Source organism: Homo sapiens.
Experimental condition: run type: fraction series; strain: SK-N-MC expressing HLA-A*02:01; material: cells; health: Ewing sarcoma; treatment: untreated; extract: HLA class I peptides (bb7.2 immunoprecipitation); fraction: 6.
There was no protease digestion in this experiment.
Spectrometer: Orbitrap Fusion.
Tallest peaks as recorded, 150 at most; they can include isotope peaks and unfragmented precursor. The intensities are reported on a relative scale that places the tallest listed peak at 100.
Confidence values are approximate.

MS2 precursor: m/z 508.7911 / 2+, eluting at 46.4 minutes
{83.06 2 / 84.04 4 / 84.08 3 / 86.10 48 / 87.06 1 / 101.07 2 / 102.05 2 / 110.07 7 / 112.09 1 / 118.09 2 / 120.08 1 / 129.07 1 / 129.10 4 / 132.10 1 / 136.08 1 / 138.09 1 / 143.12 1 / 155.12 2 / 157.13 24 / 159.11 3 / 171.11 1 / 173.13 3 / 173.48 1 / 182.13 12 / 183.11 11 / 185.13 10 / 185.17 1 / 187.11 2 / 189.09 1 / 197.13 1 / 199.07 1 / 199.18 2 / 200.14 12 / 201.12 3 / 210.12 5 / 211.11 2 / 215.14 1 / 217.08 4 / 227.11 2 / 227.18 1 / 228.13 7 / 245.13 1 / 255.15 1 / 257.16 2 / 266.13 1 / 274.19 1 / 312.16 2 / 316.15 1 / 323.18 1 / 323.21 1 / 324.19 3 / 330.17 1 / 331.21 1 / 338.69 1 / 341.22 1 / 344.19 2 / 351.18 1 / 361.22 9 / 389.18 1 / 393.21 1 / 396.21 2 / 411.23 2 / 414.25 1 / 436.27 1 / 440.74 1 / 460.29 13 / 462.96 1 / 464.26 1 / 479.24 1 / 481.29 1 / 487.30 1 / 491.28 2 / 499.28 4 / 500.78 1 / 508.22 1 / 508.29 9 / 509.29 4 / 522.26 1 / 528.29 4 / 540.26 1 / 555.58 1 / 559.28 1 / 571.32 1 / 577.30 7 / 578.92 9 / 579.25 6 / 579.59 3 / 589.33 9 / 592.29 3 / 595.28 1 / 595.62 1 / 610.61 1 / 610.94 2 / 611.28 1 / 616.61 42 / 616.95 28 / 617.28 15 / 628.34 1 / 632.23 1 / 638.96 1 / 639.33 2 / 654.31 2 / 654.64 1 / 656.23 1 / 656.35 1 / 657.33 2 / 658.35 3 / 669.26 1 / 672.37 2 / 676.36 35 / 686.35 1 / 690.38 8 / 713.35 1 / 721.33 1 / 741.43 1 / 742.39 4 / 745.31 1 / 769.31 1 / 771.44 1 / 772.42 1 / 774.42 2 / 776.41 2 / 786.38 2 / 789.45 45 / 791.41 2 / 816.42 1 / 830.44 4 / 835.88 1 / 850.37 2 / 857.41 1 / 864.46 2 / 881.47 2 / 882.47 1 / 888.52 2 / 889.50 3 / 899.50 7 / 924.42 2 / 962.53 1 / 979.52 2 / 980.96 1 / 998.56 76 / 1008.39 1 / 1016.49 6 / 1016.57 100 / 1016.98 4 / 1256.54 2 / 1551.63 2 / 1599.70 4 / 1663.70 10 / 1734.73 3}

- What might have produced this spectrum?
    QVLSEVSRV - confident

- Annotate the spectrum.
  1016.57 (parent) | 86.10 (immonium L/I) | 789.45 (y7) | 676.36 (y6) | 460.29 (y4) | 200.14 (a2) | 589.33 (y5) | 361.22 (y3) | 899.50 (b8) | 228.13 (b2) | 210.12 (b2-H2O) | 84.04 (immonium E-H2O) | 324.19 (b3-NH3) | 658.35 (y6-H2O) | 639.33 (b6-NH3) | 101.07 (a1) | 888.52 (y8) | 102.05 (immonium E) | 312.16 (internal LSE-H2O) | 344.19 (y3-NH3) | 411.23 (b4-NH3) | 257.16 (y2-NH3) | 211.11 (b2-NH3) | 118.09 (y1) | 323.21 (b3-H2O) | 341.22 (b3) | 571.32 (y5-H2O) | 330.17 (internal LSE) | 112.09 (immonium R-NH3) | 771.44 (y7-H2O) | 316.15 (internal SEV) | 274.19 (y2) | 338.69 (y6^2) | 772.42 (y7-NH3) | 540.26 (b5-NH3)

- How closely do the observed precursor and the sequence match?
  Error in ppm: +1.4 (calculated m/z 508.7904).

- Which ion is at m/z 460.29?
  The m/z 460.29 peak is y4, meaning the last 4 residues (VSRV), charge 1+.

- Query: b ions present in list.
  b2, b3 and b8.

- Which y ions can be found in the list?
  y1, y2, y3, y4, y5, y6, y7 and y8.